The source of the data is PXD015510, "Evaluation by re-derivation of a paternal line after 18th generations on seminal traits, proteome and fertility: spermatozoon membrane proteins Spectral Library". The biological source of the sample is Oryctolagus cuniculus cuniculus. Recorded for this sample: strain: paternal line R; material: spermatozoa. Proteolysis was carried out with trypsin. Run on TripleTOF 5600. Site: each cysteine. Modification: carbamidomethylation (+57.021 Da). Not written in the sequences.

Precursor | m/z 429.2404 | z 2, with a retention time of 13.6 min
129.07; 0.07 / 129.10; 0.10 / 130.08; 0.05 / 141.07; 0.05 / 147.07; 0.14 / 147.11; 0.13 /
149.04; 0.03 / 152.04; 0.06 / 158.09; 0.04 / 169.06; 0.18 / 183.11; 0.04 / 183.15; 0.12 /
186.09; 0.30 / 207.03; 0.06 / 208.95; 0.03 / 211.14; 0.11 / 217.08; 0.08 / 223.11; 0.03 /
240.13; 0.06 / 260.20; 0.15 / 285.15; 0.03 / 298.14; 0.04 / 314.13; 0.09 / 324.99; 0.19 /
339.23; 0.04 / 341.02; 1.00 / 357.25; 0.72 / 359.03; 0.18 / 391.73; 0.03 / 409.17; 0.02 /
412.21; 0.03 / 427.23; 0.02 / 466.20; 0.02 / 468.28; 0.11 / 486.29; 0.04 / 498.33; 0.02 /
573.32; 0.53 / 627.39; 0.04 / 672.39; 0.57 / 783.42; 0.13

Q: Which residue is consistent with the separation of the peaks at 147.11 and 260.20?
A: The gap is 113.09, which matches leucine or isoleucine (L/I), residue mass 113.08.

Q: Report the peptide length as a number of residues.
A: The peptide has 8 residues.

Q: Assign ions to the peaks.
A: {"147.11": "y1 +K", "260.20": "y2 +L", "357.25": "y3 +P", "486.29": "y4 +E", "573.32": "y5 +S", "672.39": "y6 +V", "186.09": "b2 +GQ", "285.15": "b3 +V", "129.10": "y1-H2O", "130.08": "y1-NH3", "468.28": "y4-H2O", "783.42": "y7-NH3", "391.73": "y7-H2O++", "169.06": "b2-NH3", "158.09": "a2", "183.15": "int PL-CO", "211.14": "int PL", "217.08": "int SE", "314.13": "int SEP"}

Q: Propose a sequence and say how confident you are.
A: GQVSEPLK
Assignment confidence: 0.99
Next best: n/a

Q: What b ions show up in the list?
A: b2 and b3.

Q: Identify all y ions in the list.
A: y1, y2, y3, y4, y5 and y6.